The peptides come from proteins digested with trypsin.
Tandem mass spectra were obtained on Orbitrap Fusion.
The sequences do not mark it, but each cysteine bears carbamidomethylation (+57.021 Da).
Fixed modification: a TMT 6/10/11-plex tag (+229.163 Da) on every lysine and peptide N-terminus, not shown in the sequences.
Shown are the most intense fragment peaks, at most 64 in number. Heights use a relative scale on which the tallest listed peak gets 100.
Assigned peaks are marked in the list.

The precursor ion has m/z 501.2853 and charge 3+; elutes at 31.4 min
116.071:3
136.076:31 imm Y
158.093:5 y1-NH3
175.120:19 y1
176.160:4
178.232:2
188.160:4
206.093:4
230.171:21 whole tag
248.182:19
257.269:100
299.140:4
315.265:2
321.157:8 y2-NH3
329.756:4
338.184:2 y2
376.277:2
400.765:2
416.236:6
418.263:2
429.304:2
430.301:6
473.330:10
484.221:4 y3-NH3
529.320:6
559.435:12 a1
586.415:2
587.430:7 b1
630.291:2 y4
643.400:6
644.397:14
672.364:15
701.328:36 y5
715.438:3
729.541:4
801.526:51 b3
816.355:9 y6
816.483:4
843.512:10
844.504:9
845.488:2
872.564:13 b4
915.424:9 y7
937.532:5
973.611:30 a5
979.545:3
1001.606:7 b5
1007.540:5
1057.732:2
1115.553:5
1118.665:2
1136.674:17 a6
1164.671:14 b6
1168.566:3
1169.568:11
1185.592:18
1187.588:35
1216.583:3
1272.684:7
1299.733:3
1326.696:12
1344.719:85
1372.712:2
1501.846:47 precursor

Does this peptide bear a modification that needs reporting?
The answer is no.

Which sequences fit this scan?
KVDAEYYR
Estimated confidence: very strong, 99%

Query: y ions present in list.
y1, y2, y4, y5, y6 and y7.

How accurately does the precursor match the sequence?
Computed m/z 501.2854, giving -0.1 ppm error.